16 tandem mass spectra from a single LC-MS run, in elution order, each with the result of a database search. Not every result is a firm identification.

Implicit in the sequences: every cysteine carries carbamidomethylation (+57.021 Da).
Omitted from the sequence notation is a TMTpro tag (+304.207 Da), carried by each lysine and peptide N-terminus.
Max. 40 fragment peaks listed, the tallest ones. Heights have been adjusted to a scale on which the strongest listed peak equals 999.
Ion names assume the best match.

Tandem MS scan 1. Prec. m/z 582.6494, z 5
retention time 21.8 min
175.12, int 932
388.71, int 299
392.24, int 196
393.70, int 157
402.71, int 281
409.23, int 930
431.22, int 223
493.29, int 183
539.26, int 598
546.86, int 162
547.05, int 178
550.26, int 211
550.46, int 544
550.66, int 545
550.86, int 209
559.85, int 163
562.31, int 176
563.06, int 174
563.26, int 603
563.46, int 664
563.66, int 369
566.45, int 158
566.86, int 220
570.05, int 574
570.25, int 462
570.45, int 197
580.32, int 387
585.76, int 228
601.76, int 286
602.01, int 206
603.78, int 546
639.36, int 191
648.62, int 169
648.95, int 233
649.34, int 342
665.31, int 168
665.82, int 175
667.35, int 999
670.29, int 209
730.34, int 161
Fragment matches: 175.12 = y1 | 409.23 = y3 | 392.24 = b1 | 493.29 = b2 | 580.32 = b3 | 667.35 = b4 | 402.71 = b5^2+ | 431.22 = b6^2+ | 539.26 = b8^2+ | 603.78 = b9^2+ | 665.31 = y11-98^2+ | 562.31 = b3-18 | 649.34 = b4-18 | 393.70 = b5-18^2+ | 639.36 = a4 | 563.06 = precursor-98^5+ | 665.82 = y11-98^2+ M+1
Sequences that fit:
1. STSSHGTDEM[Oxidation]ESSSYRDRS[Phospho]PHR: 80%
2. STSSHGTDEM[Oxidation]ESS[Phospho]SYRDRSPHR: 5%
3. STSSHGTDEM[Oxidation]ESSS[Phospho]YRDRSPHR: 5%
4. STSSHGTDEM[Oxidation]ES[Phospho]SSYRDRSPHR: 5%
Observed mass: 2908.211 Da

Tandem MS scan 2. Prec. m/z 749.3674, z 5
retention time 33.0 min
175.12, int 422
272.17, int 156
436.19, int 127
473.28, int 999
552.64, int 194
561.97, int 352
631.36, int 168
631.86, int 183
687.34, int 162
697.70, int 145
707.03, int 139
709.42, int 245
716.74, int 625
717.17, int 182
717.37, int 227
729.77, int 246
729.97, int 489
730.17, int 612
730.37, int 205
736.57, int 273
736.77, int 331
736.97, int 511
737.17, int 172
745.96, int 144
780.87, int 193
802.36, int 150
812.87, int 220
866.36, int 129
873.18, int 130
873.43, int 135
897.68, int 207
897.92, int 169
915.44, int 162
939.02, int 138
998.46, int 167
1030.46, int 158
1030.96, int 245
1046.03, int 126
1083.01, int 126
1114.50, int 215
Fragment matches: 175.12 = y1 | 866.36 = y7 | 812.87 = y15^2+ | 1030.46 = y20^2+ | 1114.50 = y22^2+ | 561.97 = b10^3+ | 707.03 = b15^3+ | 687.34 = y6-64 | 802.36 = y7-64 | 915.44 = y8-64 | 780.87 = y15-64^2+ | 998.46 = y20-64^2+ | 709.42 = b8-98^2+ | 729.77 = precursor-98^5+ | 736.57 = precursor-64^5+ | 745.96 = precursor-17^5+ | 436.19 = PGSGH internal | 729.97 = precursor-98^5+ M+1 | 730.17 = precursor-98^5+ M+2 | 730.37 = precursor-98^5+ M+3 | 736.77 = precursor-64^5+ M+1 | 736.97 = precursor-64^5+ M+2 | 737.17 = precursor-64^5+ M+3 | 1030.96 = y20^2+ M+1
Sequences that fit:
1. KTPEGRAS[Phospho]PAPGSGHPEGPGAHLDM[Oxidation]NSLDR: 50%
2. KT[Phospho]PEGRASPAPGSGHPEGPGAHLDM[Oxidation]NSLDR: 5%
Observed mass: 3741.801 Da

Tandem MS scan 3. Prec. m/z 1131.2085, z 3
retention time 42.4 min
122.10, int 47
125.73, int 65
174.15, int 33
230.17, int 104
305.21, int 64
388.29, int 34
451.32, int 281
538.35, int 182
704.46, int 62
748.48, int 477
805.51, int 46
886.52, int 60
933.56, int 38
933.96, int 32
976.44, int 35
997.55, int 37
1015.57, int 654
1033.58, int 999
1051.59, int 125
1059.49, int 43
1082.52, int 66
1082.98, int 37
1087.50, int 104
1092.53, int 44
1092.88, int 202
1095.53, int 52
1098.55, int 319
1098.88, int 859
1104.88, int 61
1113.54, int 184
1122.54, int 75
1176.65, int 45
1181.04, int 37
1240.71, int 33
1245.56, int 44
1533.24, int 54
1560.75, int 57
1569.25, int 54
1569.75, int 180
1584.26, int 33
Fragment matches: 451.32 = y1 | 704.46 = y4 | 805.51 = y5 | 933.56 = y7 | 1176.65 = y9 | 1240.71 = b6-98 | 1059.49 = b13-98^2+ | 1181.04 = b15-98^2+ | 1098.55 = precursor-98^3+ | 305.21 = tag ion | 1098.88 = precursor-98^3+ M+1
Sequences that fit:
1. TKFAS[Phospho]DDEHDEHDENGATGPVK: 70%
2. T[Phospho]KFASDDEHDEHDENGATGPVK: 20%
Protein match: Lupus La protein (SSB, P05455)
Species: Homo sapiens
Observed mass: 3390.604 Da

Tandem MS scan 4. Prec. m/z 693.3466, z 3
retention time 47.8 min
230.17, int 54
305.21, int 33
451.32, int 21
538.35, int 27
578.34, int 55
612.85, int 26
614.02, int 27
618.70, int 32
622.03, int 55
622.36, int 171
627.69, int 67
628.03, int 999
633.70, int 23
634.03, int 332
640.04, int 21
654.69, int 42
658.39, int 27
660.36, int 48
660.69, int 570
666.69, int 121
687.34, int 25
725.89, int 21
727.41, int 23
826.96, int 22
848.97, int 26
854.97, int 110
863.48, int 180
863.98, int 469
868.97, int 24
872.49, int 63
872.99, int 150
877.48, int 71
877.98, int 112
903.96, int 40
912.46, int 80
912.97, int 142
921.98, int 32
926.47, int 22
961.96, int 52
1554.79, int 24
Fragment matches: 451.32 = y1 | 538.35 = y2 | 578.34 = y7^2+ | 612.85 = y8-98^2+ | 658.39 = b3-98 | 660.69 = precursor-98^3+ | 687.34 = precursor-18^3+ | 305.21 = tag ion
Sequences that fit:
1. RQS[Phospho]S[Phospho]SRFNLSK: 50%
2. RQS[Phospho]SS[Phospho]RFNLSK: 30%
3. RQSS[Phospho]S[Phospho]RFNLSK: 5%
Observed mass: 2077.018 Da

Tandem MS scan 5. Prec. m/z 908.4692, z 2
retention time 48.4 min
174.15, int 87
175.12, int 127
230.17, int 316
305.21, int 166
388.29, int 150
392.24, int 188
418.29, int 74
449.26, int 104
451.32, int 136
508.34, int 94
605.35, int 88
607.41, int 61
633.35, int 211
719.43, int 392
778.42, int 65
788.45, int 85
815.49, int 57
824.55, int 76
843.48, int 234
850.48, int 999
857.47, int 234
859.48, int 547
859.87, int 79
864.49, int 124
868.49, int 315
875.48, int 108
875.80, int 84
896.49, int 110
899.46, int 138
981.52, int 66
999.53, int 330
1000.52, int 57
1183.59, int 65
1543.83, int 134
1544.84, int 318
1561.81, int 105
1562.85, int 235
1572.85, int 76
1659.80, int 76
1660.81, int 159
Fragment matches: 451.32 = y1 | 508.34 = y2 | 719.43 = y4 | 1183.59 = y8 | 392.24 = b1 | 449.26 = b2 | 633.35 = b4 | 843.48 = b6 | 605.35 = y3-17 | 788.45 = y5-98 | 875.48 = y6-98 | 999.53 = b8-98 | 815.49 = a6 | 859.48 = precursor-98^2+ | 899.46 = precursor-18^2+ | 305.21 = tag ion
Sequences that fit:
1. SGPSPLSS[Phospho]PNGK: 95%
Mass error: -10.3 ppm
Matched intensity: 42%
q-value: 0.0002
Observed mass: 1814.924 Da

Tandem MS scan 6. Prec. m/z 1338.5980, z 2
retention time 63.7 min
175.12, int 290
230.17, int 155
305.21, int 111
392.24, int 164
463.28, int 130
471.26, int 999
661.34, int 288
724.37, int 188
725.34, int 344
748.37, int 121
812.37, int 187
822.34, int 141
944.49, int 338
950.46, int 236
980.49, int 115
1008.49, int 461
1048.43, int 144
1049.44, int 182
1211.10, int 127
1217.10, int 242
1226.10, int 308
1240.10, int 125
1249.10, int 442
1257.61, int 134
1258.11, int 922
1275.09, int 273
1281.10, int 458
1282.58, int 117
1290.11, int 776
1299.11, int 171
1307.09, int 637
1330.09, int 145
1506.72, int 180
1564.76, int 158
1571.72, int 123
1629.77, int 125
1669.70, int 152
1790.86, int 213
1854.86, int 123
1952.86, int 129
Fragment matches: 175.12 = y1 | 471.26 = y5 | 822.34 = y8 | 1048.43 = y10 | 392.24 = b1 | 463.28 = b2 | 725.34 = b4 | 812.37 = b5 | 1008.49 = b7 | 724.37 = y8-98 | 950.46 = y10-98 | 661.34 = b4-64 | 748.37 = b5-64 | 944.49 = b7-64 | 1564.76 = b13-64 | 980.49 = a7 | 1330.09 = precursor-17^2+ | 305.21 = tag ion | 1049.44 = y10 M+1
Sequences that fit:
1. SAM[Oxidation]DSPVPASM[Oxidation]FAPEPSS[Phospho]PGAAR: 85%
2. SAM[Oxidation]DSPVPASM[Oxidation]FAPEPS[Phospho]SPGAAR: 5%
Mass error: -4.4 ppm
Matched intensity: 44%
Protein match: GTP-binding protein 1 (GTPBP1, O00178)
Species: Homo sapiens
Observed mass: 2675.181 Da

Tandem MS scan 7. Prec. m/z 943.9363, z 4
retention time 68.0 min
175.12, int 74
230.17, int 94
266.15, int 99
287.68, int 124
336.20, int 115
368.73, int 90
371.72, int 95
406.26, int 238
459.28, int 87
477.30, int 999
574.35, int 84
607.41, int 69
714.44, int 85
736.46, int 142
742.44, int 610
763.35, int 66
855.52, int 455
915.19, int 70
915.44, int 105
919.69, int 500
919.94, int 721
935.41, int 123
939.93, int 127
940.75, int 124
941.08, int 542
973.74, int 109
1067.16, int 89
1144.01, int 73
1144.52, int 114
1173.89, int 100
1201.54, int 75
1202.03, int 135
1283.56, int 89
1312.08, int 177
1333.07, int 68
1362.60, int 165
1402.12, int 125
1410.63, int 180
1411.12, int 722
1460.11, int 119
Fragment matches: 175.12 = y1 | 607.41 = y2 | 736.46 = y3 | 368.73 = y3^2+ | 406.26 = b1 | 477.30 = b2 | 574.35 = b3 | 742.44 = b5 | 855.52 = b6 | 1144.01 = y16-98^2+ | 1201.54 = y17-98^2+ | 1410.63 = y21-98^2+ | 459.28 = b2-18 | 714.44 = a5 | 266.15 = APP internal | 1144.52 = y16-98^2+ M+1 | 1202.03 = y17-98^2+ M+1
Sequences that fit:
1. TAPPALPTGYDSEEEEESRPMS[Phospho]YDEKR: 35%
2. TAPPALPTGYDS[Phospho]EEEEESRPMSYDEKR: 25%
3. TAPPALPTGYDSEEEEES[Phospho]RPMSYDEKR: 25%
Protein match: Bromodomain-containing protein 2 (BRD2, P25440)
Species: Homo sapiens
Observed mass: 3771.716 Da

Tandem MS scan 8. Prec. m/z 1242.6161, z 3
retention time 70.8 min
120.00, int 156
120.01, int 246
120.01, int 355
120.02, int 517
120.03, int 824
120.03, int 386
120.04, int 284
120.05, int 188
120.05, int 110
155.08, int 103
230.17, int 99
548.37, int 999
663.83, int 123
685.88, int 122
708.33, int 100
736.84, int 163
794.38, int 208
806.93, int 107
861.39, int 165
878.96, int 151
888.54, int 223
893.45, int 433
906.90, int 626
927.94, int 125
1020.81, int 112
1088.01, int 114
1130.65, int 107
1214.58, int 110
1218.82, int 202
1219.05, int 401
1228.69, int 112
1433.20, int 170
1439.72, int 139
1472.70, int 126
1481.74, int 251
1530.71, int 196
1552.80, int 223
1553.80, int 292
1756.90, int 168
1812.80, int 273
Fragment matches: 548.37 = y2 | 888.54 = y6 | 685.88 = y12^2+ | 1439.72 = b11 | 1552.80 = b12 | 1553.80 = b12 M+1
Sequences that fit:
1. TNLTSQSSTTNLPGSPGS[Phospho]PGSPGSPGSPGSVPK: 20%
2. TNLTSQSSTTNLPGSPGSPGS[Phospho]PGSPGSPGSVPK: 15%
3. TNLTSQSSTTNLPGS[Phospho]PGSPGSPGSPGSPGSVPK: 15%
Observed mass: 3724.826 Da

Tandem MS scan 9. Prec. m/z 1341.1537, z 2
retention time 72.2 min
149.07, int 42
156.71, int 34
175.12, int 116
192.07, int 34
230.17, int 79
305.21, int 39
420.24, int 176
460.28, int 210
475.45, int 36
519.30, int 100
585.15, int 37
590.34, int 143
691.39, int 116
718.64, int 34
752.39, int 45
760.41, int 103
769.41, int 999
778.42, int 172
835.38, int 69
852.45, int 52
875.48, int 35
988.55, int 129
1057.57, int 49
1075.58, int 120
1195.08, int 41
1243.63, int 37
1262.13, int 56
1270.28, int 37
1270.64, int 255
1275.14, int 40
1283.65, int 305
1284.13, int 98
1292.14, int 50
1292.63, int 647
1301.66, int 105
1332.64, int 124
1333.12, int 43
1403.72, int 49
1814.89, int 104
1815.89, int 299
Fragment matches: 175.12 = y1 | 460.28 = y4 | 769.41 = y7 | 420.24 = b1 | 519.30 = b2 | 590.34 = b3 | 691.39 = b4 | 778.42 = b5 | 875.48 = b6 | 988.55 = b7 | 1075.58 = b8 | 852.45 = y8-98 | 760.41 = b5-18 | 1057.57 = b8-18 | 1814.89 = b15-98 | 1292.14 = precursor-98^2+ | 1332.64 = precursor-17^2+ | 305.21 = tag ion
Sequences that fit:
1. DVATSPISPTENNTT[Phospho]PPDALTR: 95%
Mass error: +0.4 ppm
Matched intensity: 54%
Observed mass: 2680.293 Da

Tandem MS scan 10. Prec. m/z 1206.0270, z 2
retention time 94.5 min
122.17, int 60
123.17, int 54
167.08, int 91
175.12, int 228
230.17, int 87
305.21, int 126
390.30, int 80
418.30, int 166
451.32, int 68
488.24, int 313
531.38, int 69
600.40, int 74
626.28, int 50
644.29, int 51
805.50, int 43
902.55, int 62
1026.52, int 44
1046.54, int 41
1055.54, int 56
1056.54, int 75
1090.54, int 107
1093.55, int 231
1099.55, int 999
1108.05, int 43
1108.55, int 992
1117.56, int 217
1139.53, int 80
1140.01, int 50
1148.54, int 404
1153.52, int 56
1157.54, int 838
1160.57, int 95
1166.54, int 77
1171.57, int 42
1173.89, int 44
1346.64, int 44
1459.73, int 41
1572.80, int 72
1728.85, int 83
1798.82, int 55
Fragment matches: 175.12 = y1 | 488.24 = y4 | 1153.52 = y10 | 418.30 = b1 | 531.38 = b2 | 644.29 = y6-98 | 1055.54 = y10-98 | 600.40 = b3-98 | 1160.57 = b8-98 | 390.30 = a1 | 305.21 = tag ion
Sequences that fit:
1. LLS[Phospho]SNEDDANILSS[Phospho]PTDR: 60%
2. LLSS[Phospho]NEDDANILSS[Phospho]PTDR: 15%
3. LLS[Phospho]SNEDDANILS[Phospho]SPTDR: 10%
Protein match: Mediator of RNA polymerase II transcription subunit 24 (MED24, O75448)
Species: Homo sapiens
Observed mass: 2410.039 Da

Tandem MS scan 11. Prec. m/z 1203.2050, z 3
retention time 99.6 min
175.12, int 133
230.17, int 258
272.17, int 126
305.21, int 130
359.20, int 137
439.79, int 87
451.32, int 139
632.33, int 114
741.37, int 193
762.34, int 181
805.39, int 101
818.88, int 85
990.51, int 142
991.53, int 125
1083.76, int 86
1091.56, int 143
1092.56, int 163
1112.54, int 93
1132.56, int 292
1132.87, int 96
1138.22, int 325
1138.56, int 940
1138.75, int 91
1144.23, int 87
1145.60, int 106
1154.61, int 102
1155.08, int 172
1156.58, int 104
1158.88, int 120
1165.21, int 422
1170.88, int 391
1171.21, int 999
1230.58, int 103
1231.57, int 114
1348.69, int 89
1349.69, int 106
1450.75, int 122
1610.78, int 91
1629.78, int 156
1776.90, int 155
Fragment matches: 175.12 = y1 | 272.17 = y2 | 359.20 = y3 | 632.33 = y6 | 990.51 = y10 | 1091.56 = y11 | 1348.69 = y14 | 741.37 = b4 | 1230.58 = b9 | 762.34 = b12-98^2+ | 818.88 = b13-98^2+ | 305.21 = tag ion | 1231.57 = b9 M+1 | 1349.69 = y14 M+1
Sequences that fit:
1. SSFDSTTAES[Phospho]HSLSGS[Phospho]LTGSLTGSTLSSVSPR: 20%
2. SSFDSTTAESHS[Phospho]LSGS[Phospho]LTGSLTGSTLSSVSPR: 20%
3. SSFDSTTAES[Phospho]HSLSGSLT[Phospho]GSLTGSTLSSVSPR: 10%
4. SSFDSTTAESHS[Phospho]LSGSLT[Phospho]GSLTGSTLSSVSPR: 10%
Observed mass: 3606.593 Da

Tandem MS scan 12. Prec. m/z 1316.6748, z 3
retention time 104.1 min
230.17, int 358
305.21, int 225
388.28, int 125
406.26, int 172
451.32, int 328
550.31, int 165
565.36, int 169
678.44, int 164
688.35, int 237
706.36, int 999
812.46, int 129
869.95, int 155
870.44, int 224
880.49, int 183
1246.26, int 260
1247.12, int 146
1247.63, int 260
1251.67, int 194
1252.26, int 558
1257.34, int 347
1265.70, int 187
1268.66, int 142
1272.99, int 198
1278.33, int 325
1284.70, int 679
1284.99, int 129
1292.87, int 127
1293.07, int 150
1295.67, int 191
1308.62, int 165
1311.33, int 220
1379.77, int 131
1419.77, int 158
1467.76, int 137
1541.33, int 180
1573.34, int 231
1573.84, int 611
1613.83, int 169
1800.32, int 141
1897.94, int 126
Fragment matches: 451.32 = y1 | 565.36 = y2 | 678.44 = y3 | 880.49 = y5 | 1265.70 = y9 | 406.26 = b1 | 550.31 = b3 | 869.95 = b12^2+ | 706.36 = b5-98 | 305.21 = tag ion | 870.44 = b12^2+ M+1
Sequences that fit:
1. TGSSS[Phospho]PPGGPPKPGSQLDSM[Oxidation]LGSLQSDLNK: 70%
2. TGSS[Phospho]SPPGGPPKPGSQLDSM[Oxidation]LGSLQSDLNK: 15%
Observed mass: 3947.003 Da

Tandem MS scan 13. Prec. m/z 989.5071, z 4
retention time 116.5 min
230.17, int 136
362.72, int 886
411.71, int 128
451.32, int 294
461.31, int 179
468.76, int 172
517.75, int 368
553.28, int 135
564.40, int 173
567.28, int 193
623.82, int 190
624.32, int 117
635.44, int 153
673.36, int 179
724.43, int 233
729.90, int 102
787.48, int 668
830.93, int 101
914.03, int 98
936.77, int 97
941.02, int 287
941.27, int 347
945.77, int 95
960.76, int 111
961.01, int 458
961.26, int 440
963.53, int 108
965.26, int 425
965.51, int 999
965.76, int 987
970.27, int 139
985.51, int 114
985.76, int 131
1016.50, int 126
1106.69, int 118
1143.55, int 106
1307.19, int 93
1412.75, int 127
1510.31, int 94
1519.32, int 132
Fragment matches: 451.32 = y1 | 564.40 = y2 | 635.44 = y3 | 1106.69 = y8 | 461.31 = b1 | 411.71 = b4^2+ | 517.75 = b6^2+ | 567.28 = b7^2+ | 623.82 = b8^2+ | 673.36 = b9^2+ | 729.90 = b10^2+ | 830.93 = b12^2+ | 1016.50 = b15^2+ | 724.43 = b4-98 | 362.72 = b4-98^2+ | 468.76 = b6-98^2+
Sequences that fit:
1. RPPS[Phospho]PDVIVLSDNEQPSS[Phospho]PRVNGLTTVALK: 70%
2. RPPS[Phospho]PDVIVLSDNEQPS[Phospho]SPRVNGLTTVALK: 10%
Protein match: Transcriptional repressor p66-alpha (GATAD2A, Q86YP4)
Species: Homo sapiens
Observed mass: 3953.999 Da

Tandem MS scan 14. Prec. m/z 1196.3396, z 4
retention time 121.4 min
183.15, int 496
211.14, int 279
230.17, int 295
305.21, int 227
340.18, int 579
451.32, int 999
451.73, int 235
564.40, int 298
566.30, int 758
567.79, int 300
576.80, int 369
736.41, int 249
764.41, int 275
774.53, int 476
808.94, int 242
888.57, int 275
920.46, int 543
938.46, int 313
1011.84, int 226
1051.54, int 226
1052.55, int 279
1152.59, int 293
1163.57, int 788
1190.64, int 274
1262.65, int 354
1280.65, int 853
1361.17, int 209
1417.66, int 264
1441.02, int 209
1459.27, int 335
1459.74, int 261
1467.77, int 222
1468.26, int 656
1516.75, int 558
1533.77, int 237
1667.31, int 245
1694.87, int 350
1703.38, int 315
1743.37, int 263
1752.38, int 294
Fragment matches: 451.32 = y1 | 564.40 = y2 | 774.53 = y4 | 888.57 = y5 | 1190.64 = y19^2+ | 1361.17 = y22^2+ | 1468.26 = y24^2+ | 1516.75 = y25^2+ | 566.30 = b3 | 764.41 = b5 | 938.46 = b7 | 1051.54 = b8 | 1152.59 = b9 | 1280.65 = b10 | 1459.74 = y24-17^2+ | 1467.77 = y25-98^2+ | 1743.37 = y29-17^2+ | 920.46 = b7-18 | 1262.65 = b10-18 | 736.41 = a5 | 183.15 = PI-28 internal | 211.14 = PI internal | 340.18 = PIE internal | 305.21 = tag ion | 1052.55 = b8 M+1
Sequences that fit:
1. SSSPTSSLTQPIEMPTLSSS[Phospho]PTEERPTVGPGQQDNPLLK: 60%
2. SSSPTSSLTQPIEMPTLSS[Phospho]SPTEERPTVGPGQQDNPLLK: 10%
3. SSSPTSSLTQPIEMPTLS[Phospho]SSPTEERPTVGPGQQDNPLLK: 10%
Protein match: Lysine-specific demethylase 3B (KDM3B, Q7LBC6)
Species: Homo sapiens
Observed mass: 4781.329 Da

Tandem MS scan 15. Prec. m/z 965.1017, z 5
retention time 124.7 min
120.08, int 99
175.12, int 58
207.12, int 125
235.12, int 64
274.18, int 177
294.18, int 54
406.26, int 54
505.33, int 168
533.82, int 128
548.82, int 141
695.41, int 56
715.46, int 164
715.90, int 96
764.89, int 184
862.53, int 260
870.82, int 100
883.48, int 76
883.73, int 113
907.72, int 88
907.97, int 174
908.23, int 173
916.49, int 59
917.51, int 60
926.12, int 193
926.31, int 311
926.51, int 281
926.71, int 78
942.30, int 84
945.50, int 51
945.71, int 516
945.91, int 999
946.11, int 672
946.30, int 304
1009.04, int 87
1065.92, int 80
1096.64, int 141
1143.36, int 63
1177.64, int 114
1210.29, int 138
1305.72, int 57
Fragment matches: 175.12 = y1 | 274.18 = y2 | 533.82 = y9^2+ | 764.89 = y13^2+ | 406.26 = b1 | 505.33 = b2 | 715.46 = b4 | 862.53 = b5 | 1096.64 = b7 | 548.82 = b7^2+ | 695.41 = b10^2+ | 1305.72 = b19^2+ | 870.82 = b19^3+ | 715.90 = y13-98^2+ | 945.50 = precursor-98^5+ | 294.18 = PPV internal | 120.08 = imm(F)
Sequences that fit:
1. TVPLFPHPPVPSLSTSESKPPPQPS[Phospho]PPTS[Phospho]PVRTPLEVR: 70%
2. TVPLFPHPPVPSLSTSESKPPPQPS[Phospho]PPT[Phospho]SPVRTPLEVR: 5%
Observed mass: 4820.472 Da

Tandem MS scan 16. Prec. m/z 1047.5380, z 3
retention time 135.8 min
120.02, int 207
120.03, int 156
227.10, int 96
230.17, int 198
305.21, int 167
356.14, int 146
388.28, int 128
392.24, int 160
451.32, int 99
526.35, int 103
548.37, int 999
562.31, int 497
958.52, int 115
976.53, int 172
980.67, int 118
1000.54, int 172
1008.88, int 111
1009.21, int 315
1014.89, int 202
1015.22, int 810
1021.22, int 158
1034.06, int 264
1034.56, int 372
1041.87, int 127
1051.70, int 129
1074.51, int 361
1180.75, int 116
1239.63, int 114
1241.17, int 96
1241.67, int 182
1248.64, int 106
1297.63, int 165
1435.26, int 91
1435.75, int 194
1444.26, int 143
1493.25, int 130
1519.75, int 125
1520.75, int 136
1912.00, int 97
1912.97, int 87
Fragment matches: 451.32 = y1 | 548.37 = y2 | 980.67 = y3 | 1051.70 = y4 | 526.35 = y4^2+ | 1180.75 = y5 | 1034.06 = y13^2+ | 1241.17 = y17^2+ | 392.24 = b1 | 1074.51 = b7 | 562.31 = b3-98 | 976.53 = b7-98 | 1014.89 = precursor-98^3+ | 1041.87 = precursor-17^3+ | 227.10 = PE internal | 356.14 = PEE internal | 305.21 = tag ion | 1034.56 = y13^2+ M+1 | 1241.67 = y17^2+ M+1
Sequences that fit:
1. STS[Phospho]PFGIPEEASEMLEAKPK: 85%
Mass error: -13.1 ppm
Matched intensity: 54%
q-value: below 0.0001
Protein match: G-protein coupled receptor-associated sorting protein 2 (GPRASP2, Q96D09)
Species: Homo sapiens
Observed mass: 3139.592 Da

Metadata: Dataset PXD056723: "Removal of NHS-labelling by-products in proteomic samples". Organisms in this study: Homo sapiens and Bos taurus. Experimental condition: strain: Expi293; material: cell line tryptic peptides; treatment: pooled quench conditions; extract: phosphopeptide enriched (Zr IMAC); pooled channels: Tris, hydroxylamine, methylamine quench. Protein digestion was performed with trypsin. Run on Orbitrap Ascend, fragmented with HCD.